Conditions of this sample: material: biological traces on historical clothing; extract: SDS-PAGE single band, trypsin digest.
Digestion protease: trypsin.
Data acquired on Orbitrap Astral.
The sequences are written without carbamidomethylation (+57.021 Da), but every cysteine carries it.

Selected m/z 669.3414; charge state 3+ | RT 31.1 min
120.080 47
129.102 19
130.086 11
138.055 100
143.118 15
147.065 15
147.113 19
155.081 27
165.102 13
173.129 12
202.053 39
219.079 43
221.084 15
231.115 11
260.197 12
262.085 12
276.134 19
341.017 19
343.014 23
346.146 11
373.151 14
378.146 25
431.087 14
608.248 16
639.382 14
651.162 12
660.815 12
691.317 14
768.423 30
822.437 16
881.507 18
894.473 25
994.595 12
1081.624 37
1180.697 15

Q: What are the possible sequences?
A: AM[+15.9949]FQNM[+15.9949]AVSLIEHELIK (0.99)

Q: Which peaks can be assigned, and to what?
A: 120.08 = imm(F); 219.08 = b2; 1081.62 = y9; 768.42 = y6; 155.08 = b2-CH4SO; 894.47 = y15^2; 147.11 = y1; 129.10 = y1-H2O; 881.51 = y7; 608.25 = b5; 1180.70 = y10; 639.38 = y5; 260.20 = y2; 994.60 = y8; 130.09 = y1-NH3